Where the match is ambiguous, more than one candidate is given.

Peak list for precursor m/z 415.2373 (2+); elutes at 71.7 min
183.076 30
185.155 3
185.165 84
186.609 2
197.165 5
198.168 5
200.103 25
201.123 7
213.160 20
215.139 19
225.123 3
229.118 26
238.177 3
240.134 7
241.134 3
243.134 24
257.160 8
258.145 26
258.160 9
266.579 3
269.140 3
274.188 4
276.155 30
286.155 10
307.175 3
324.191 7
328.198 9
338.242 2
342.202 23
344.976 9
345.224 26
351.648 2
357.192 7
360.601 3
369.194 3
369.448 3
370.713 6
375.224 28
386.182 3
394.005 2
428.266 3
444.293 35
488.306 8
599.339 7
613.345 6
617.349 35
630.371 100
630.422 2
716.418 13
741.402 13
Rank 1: AQWVAVR
Match probability: 99%
Other candidates: nothing close
Elemental formula: C38H60N12O9
Share of listed intensity explained: 37%
Cleavages seen: 4 of 6
Protein match: Membrane protein insertase YidC (yidC, Q8KGG2)
Location: 257-263
Order not fixed by the main ion series: A1-Q2, V6-R7
Annotation:
* 183.076 = b2-NH3
* 200.103 = b2
* 257.160 = y2-NH3
* 274.188 = y2
* 307.175 = y5-NH3++
* 328.198 = y3-NH3
* 345.224 = y3
* 357.192 = WVA internal
* 386.182 = b3
* 444.293 = y4
* 613.345 = y5-NH3
* 630.371 = y5
* 741.402 = y6-NH3
Likely also present: LVEIVEK, charge 2, m/z 415.25; its peaks: b2 213.160, y2 276.155, b3 342.202, y3 375.224, y4 488.306, y5 617.349, y6 716.418

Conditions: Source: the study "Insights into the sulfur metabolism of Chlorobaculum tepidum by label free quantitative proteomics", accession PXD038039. The sample originates from Chlorobaculum tepidum TLS. Lysis in S-TRAP buffer, TCEP/IAA, S-TRAP digestion, C18 desalting; nanoLC (C18, 45 min gradient for globules, 180 min for cells) on Orbitrap Fusion Lumos, DDA, HCD. Sample details: material: whole cell lysate; time: 20 hours post incubation. For digestion, trypsin was used. Ion dissociation was performed by HCD.